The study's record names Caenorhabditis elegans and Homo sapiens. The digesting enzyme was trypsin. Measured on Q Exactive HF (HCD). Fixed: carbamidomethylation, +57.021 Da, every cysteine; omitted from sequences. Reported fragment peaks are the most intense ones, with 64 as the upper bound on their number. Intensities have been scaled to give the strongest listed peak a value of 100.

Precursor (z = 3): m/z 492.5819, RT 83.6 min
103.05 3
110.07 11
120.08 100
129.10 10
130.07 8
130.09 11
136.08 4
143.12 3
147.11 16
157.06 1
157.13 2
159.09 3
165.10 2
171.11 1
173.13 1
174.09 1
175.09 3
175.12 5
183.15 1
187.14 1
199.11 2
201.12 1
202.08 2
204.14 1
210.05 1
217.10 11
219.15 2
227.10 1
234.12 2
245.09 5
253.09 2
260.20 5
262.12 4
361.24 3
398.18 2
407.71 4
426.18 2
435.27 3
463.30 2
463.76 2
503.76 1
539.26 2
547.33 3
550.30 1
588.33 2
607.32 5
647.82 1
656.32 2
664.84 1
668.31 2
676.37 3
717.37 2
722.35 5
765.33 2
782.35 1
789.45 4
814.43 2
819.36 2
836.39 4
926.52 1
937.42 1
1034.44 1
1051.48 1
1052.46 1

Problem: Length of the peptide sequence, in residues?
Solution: Peptide length = 12 residues.

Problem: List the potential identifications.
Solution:
#1 FNSSNHLEWTIK - 99%

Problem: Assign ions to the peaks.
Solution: imm. H at 110.07 | imm. F at 120.08 | y1-H2O at 129.10 | y1-NH3 at 130.09 | y1 at 147.11 | imm. W at 159.09 | int(NS-CO) at 174.09 | int(NS) at 202.08 | a2 at 234.12 | b2-NH3 at 245.09 | y2 at 260.20 | b2 at 262.12 | y3 at 361.24 | int(SSNH) at 426.18 | y7^2 at 463.76 | y4 at 547.33 | y11^2 at 664.84 | y5 at 676.37 | y6 at 789.45 | y7 at 926.52

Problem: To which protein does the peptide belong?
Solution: Protein F37C4.5 (CELE_ZK1055.7, O76449, Caenorhabditis elegans), residues 530 to 541.

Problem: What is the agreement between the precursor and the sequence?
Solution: Calculation gives m/z 492.5808, hence an error of +2.3 ppm.

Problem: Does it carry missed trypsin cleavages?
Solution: Zero.

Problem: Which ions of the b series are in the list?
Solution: b2.